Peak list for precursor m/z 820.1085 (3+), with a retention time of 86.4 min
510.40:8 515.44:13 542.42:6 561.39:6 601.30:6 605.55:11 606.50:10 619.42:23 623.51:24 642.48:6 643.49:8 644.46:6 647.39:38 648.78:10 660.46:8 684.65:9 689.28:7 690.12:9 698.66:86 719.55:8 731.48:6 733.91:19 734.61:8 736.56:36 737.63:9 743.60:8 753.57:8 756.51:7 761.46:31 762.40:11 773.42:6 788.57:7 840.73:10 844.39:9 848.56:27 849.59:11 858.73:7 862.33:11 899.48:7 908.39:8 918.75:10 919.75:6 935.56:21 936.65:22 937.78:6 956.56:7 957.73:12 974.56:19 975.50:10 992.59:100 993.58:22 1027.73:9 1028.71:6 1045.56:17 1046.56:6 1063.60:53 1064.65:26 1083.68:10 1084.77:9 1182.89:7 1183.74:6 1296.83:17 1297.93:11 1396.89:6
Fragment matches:
  510.40 b6
  623.51 b7
  647.39 y5
  698.66 b14 2+
  719.55 b8-NH3
  733.91 b15 2+
  736.56 b8
  737.63 b8 M+1
  761.46 y6
  762.40 y6 M+1
  840.73 b18-H2O 2+
  848.56 y7
  862.33 y16 2+
  918.75 y17 2+
  935.56 y8
  936.65 b10
  937.78 b10 M+1
  974.56 y9-H2O
  992.59 y9
  993.58 y9 M+1
  1045.56 y10-H2O
  1063.60 y10
  1064.65 y10 M+1
  1083.68 b11
  1182.89 b12
  1183.74 b12 M+1
  1296.83 b13
  1297.93 b13 M+1
Possible sequences:
* GPNGLAILSLFVNVAGSSNPFLS(fo)R | 85%
* something else | 15%
Elemental formula: C111H176N30O33 | Calculated mass: 2457.3016 Da | Intensity explained: 69% | Cleavages seen: 13 of 23 | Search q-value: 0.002 | Stretches of unproven order: G1-A6, S9-L10, P20-R24

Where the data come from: Organisms in this study: Mus musculus and Rattus norvegicus. Experimental condition: material: brain membrane fraction; treatment: affinity purification with anti-NRX1-3; method: Orbitrap Elite, CID top10. Peptides were generated by digestion with trypsin. Note that fragmentation was by CID. Low-resolution MS/MS; allow 0.5 m/z on fragment masses.